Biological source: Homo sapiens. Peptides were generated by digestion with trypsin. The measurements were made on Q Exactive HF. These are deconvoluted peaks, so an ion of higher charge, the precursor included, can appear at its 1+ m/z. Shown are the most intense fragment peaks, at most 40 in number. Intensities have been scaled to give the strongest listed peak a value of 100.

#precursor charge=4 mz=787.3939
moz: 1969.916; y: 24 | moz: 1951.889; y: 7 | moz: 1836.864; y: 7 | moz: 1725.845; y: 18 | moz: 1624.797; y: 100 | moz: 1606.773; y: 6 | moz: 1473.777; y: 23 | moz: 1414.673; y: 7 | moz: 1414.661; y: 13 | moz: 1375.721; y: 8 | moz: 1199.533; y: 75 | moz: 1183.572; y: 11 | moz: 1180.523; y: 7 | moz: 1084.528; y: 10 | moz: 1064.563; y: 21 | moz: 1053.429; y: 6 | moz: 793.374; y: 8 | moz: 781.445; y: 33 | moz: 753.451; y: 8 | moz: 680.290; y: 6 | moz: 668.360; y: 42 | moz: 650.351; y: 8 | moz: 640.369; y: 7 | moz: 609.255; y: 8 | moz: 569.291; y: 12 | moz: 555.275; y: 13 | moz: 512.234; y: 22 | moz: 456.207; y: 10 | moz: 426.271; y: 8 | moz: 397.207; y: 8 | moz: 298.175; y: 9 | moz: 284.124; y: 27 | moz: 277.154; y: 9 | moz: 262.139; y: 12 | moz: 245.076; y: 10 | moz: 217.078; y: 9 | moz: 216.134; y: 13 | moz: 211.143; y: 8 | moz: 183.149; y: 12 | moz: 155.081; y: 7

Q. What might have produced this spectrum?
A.
1) LPETQVLPGEIDETPLSKPGHDLASMEDK, probability 99%

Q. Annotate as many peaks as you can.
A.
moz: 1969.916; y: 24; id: y18 | moz: 1951.889; y: 7; id: y18-H2O | moz: 1836.864; y: 7; id: y17-H2O | moz: 1725.845; y: 18; id: y16 | moz: 1624.797; y: 100; id: y15 | moz: 1606.773; y: 6; id: y15-H2O | moz: 1473.777; y: 23; id: unknown | moz: 1414.673; y: 7; id: unknown | moz: 1414.661; y: 13; id: y13 | moz: 1375.721; y: 8; id: unknown | moz: 1199.533; y: 75; id: y11 | moz: 1183.572; y: 11; id: unknown | moz: 1180.523; y: 7; id: unknown | moz: 1084.528; y: 10; id: unknown | moz: 1064.563; y: 21; id: b10 | moz: 1053.429; y: 6; id: unknown | moz: 793.374; y: 8; id: y7 | moz: 781.445; y: 33; id: b7 | moz: 753.451; y: 8; id: a7 | moz: 680.290; y: 6; id: y6 | moz: 668.360; y: 42; id: b6 | moz: 650.351; y: 8; id: b6-H2O | moz: 640.369; y: 7; id: a6 | moz: 609.255; y: 8; id: y5 | moz: 569.291; y: 12; id: b5 | moz: 555.275; y: 13; id: int. PETQV | moz: 512.234; y: 22; id: int. PGEID | moz: 456.207; y: 10; id: int. PETQ | moz: 426.271; y: 8; id: int. PLSK | moz: 397.207; y: 8; id: int. LPGE | moz: 298.175; y: 9; id: int. PLS | moz: 284.124; y: 27; id: int. PGE | moz: 277.154; y: 9; id: unknown | moz: 262.139; y: 12; id: y2 | moz: 245.076; y: 10; id: int. DE | moz: 217.078; y: 9; id: unknown | moz: 216.134; y: 13; id: int. SK | moz: 211.143; y: 8; id: b2 | moz: 183.149; y: 12; id: a2 | moz: 155.081; y: 7; id: int. PG

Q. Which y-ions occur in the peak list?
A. y2, y5, y6, y7, y11, y13, y15, y16 and y18.